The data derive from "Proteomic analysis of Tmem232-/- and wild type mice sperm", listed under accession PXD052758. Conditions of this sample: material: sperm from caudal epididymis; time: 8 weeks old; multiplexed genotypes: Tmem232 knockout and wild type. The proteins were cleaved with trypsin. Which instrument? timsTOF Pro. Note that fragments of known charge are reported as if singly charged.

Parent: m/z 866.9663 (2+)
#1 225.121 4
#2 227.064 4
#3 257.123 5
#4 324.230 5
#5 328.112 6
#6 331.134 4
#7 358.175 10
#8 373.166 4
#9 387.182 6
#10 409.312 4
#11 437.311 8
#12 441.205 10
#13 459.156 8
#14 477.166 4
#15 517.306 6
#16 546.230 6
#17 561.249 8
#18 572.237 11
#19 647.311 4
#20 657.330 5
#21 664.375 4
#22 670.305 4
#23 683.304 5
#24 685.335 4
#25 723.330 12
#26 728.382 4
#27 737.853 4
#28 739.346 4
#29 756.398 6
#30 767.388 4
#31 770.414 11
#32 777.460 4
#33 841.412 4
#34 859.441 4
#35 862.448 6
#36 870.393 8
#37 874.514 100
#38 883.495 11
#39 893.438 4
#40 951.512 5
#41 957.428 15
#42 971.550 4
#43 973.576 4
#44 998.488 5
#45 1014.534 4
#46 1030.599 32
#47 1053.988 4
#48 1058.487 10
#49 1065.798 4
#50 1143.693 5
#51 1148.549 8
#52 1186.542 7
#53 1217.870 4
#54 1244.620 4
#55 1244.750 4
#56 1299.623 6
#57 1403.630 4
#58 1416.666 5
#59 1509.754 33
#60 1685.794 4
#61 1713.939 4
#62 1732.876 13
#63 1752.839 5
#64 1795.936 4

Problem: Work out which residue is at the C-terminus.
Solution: R = arginine.

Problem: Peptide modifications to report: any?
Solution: None to report.

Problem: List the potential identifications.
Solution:
1. IMEDTIGVPLFVGSVR: 99%

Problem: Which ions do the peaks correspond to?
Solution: {"517.306": "y5", "664.375": "y6", "777.460": "y7", "874.514": "y8", "973.576": "y9", "1030.599": "y10", "1143.693": "y11", "1244.750": "y12", "572.237": "b5-H2O", "685.335": "b6-H2O", "841.412": "b8-H2O", "477.166": "int(MEDT)"}

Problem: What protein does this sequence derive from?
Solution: Alpha-2-antiplasmin (Serpinf2, Q61247), residues 419 to 434.